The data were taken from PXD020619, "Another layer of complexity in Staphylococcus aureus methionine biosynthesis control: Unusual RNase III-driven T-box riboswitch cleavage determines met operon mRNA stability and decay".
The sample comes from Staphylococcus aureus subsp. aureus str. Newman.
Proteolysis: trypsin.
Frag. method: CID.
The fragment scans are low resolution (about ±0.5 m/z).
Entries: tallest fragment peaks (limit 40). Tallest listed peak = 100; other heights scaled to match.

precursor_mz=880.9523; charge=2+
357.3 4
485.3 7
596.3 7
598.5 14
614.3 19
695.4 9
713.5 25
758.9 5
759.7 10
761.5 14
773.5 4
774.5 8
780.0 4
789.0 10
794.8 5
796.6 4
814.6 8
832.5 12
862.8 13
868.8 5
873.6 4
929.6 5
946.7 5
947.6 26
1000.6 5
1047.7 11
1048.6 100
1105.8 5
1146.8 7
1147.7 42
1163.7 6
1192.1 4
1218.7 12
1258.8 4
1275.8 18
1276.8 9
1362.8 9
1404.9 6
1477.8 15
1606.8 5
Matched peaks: 357.3 (y3+) | 485.3 (y4+) | 598.5 (y5+) | 761.5 (y6+) | 832.5 (y7+) | 947.6 (y8+) | 1048.6 (y9+) | 1147.7 (y10+) | 1218.7 (y11+) | 1275.8 (y12+) | 1362.8 (y13+) | 1477.8 (y14+) | 789.0 (y15++) | 614.3 (b7+) | 713.5 (b8+) | 1000.6 (b11+) | 1163.7 (b12+) | 1276.8 (b13+) | 1404.9 (b14+) | 1606.8 (b16+) | 780.0 (y15-H2O++) | 596.3 (b7-H2O+) | 695.4 (b8-H2O+) | 796.6 (b9-H2O+) | 814.6 (b9+ or y7-H2O+)
Proposed sequence: ALVDSGAVTDAYIQAMK[Label:13C(6)15N(2)]
ID confidence: secure, 99%
Formula: C70[13C]6H125N17[15N]2O26S | Monoisotopic mass: 1759.8906 Da | Cleavages seen: 14 of 16 | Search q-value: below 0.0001 | Source protein: Mannitol-specific phosphotransferase enzyme IIA component (mtlF, P0A0D7) | Observed mass: 1759.890 Da | Residues whose order the peaks leave open: A1-L2, A15-M16